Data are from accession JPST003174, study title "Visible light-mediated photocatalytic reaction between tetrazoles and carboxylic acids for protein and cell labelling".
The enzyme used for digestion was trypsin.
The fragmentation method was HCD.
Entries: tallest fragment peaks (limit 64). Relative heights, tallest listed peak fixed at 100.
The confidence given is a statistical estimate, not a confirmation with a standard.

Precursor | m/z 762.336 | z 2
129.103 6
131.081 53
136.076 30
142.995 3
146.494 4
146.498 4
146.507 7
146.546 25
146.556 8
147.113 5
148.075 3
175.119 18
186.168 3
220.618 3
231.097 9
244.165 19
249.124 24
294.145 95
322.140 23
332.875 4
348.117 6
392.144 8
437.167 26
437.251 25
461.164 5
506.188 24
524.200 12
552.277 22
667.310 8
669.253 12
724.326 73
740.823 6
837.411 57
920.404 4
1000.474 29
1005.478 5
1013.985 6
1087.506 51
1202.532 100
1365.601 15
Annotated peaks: 175.119 y1 +R | 437.251 y3 +YV | 552.277 y4 +D | 667.310 y5 +D | 724.326 y6 +G | 837.411 y7 +L | 1000.474 y8 +Y | 1087.506 y9 +S | 1202.532 y10 +D | 1365.601 y11 +Y | 322.140 b2 +(+57.02)-TY | 437.167 b3 +D | 524.200 b4 +S | 506.188 b4-H2O | 669.253 b5-H2O | 131.081 a1 | 294.145 a2 | 136.076 Imm-Y
Peptide: (+57.02)-TYDSYLGDDYVR
ID confidence: 85%
Close rivals: none found
Chemical formula: C67H94N16O25
Theoretical neutral mass: 1522.6576 Da
Intensity explained: 80%
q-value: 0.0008
Taxon: Bos taurus
Precursor neutral mass: 1522.657 Da